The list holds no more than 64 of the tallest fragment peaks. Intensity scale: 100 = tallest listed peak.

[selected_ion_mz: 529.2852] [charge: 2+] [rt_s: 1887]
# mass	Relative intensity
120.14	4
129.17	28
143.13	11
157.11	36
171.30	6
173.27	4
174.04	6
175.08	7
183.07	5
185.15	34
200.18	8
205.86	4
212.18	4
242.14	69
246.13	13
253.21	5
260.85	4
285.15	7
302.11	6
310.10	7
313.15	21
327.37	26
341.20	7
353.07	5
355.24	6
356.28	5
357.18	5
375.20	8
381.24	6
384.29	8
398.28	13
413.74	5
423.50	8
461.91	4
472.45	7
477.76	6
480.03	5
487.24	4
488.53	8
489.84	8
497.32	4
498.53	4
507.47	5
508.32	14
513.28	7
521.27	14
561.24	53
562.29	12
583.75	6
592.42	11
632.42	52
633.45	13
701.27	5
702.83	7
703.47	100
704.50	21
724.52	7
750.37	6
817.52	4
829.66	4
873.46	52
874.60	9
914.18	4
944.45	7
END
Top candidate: LAGLAAGEEAR (prob. 99%)
Chemical formula: C44H76N14O16
Calculated monoisotopic mass: 1056.5564 Da
Share of listed intensity explained: 65%
Bond coverage: 9 of 10
Taxon: Methylorubrum extorquens
Ion assignments: 175.08 = y1, 246.13 = y2, 375.20 = y3, 561.24 = y5, 632.42 = y6, 703.47 = y7, 873.46 = y9, 944.45 = y10, 185.15 = b2, 242.14 = b3, 355.24 = b4, 497.32 = b6, 357.18 = y3-H2O, 487.24 = y4-NH3, 157.11 = a2, 327.37 = a4, 398.28 = a5, 521.27 = precursor-NH3^2, 562.29 = y5 M+1, 633.45 = y6 M+1, 704.50 = y7 M+1, 874.60 = y9 M+1

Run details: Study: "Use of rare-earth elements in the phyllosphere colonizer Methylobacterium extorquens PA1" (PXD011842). Derived from Methylorubrum extorquens PA1. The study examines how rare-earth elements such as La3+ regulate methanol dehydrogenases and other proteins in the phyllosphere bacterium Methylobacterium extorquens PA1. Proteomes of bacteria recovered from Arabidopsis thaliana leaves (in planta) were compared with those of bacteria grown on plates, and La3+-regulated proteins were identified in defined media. Sample details: strain: PA1; material: bacterial cells; setting: in planta (Arabidopsis thaliana phyllosphere). The sample was digested using trypsin. MS/MS on Orbitrap Fusion, fragmentation by HCD. Low-resolution MS/MS; allow 0.5 m/z on fragment masses.